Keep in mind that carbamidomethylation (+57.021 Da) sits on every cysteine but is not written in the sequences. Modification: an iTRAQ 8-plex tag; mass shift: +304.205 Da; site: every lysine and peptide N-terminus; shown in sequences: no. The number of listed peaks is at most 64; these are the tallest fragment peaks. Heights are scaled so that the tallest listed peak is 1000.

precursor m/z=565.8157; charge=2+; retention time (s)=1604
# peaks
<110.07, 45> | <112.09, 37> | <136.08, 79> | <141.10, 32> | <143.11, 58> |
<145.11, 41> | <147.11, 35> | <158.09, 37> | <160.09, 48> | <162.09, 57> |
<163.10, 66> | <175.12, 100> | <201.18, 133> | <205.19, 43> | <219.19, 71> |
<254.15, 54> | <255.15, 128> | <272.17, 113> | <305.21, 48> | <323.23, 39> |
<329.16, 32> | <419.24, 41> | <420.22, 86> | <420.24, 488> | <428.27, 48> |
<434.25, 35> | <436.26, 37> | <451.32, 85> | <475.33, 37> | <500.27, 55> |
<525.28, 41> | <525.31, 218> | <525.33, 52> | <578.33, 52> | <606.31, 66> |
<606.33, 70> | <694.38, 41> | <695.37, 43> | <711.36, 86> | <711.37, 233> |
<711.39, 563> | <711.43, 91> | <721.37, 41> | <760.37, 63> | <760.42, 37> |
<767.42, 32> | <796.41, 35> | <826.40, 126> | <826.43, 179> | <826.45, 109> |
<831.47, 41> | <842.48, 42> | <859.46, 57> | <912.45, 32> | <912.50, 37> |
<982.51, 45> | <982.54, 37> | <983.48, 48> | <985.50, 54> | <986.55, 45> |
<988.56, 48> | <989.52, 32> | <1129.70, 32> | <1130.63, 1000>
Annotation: 175.12 -> y1, 272.17 -> y2, 428.27 -> y4, 525.31 -> y5, 711.39 -> y6, 420.24 -> b1, 606.33 -> b2, 859.46 -> b5, 255.15 -> y2-17, 578.33 -> a2, 831.47 -> a5, 1130.63 -> p, 254.15 -> internal PGV
Candidate: DWPGVPR - 95%
PTMs: only the fixed ones
Theoretical neutral mass: 1129.6187 Da
Precursor error: -1.6 ppm
Share of listed intensity explained: 49%
Protein: SMB domain-containing protein (VTN, A0ABI8A335)
Taxon: Felis catus
Stretches of unproven order: G4-V5

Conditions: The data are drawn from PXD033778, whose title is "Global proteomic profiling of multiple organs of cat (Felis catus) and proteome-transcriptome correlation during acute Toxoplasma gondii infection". The sample was taken from Felis catus. The sample: time: 7 days post-infection. Peptides were generated by digestion with trypsin. Instrument | TripleTOF 5600.